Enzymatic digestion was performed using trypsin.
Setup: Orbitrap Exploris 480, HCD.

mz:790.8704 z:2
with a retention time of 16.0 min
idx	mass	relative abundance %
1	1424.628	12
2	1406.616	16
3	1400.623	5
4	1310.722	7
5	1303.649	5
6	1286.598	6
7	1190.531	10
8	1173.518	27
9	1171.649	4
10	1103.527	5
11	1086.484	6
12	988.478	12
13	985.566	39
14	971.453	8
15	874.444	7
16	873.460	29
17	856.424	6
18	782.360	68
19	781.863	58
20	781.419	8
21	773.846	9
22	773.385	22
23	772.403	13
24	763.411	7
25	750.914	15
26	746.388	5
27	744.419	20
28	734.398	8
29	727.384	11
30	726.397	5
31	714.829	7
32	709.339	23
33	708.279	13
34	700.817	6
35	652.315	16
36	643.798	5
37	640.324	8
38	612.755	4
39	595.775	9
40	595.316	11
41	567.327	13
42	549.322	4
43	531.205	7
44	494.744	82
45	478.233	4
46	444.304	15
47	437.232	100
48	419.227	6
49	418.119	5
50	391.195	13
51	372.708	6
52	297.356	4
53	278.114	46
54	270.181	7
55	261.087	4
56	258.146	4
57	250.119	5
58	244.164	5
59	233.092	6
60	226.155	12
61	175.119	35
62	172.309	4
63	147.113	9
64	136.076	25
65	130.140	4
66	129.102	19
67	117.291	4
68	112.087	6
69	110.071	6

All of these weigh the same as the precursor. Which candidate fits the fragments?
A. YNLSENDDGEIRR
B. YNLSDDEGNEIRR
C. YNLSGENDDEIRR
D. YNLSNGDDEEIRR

The answer is B, YNLSDDEGNEIRR. Matched b and y ions per candidate: 12 for A, 19 for B, 12 for C and 12 for D.

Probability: 99%
Labelled peaks: {"imm(R-NH3)": 112.087, "imm(Y)": 136.076, "y1": 175.119, "a2": 250.119, "b2-NH3": 261.087, "b2": 278.114, "y6++": 372.708, "b3": 391.195, "y7++": 437.232, "y3": 444.304, "b4": 478.233, "y8++": 494.744, "y10++": 595.775, "y11-NH3++": 643.798, "y11++": 652.315, "y12-NH3++": 700.817, "b6": 708.279, "y12++": 709.339, "y6-H2O": 726.397, "y6-NH3": 727.384, "y6": 744.419, "precursor-H2O++": 781.863, "precursor-NH3++": 782.360, "y7-NH3": 856.424, "y7": 873.460, "y8-NH3": 971.453, "y8": 988.478, "y9-NH3": 1086.484, "y9": 1103.527, "y10-NH3": 1173.518, "y10": 1190.531, "y11-NH3": 1286.598, "y11": 1303.649, "y12-NH3": 1400.623, "b12": 1406.616}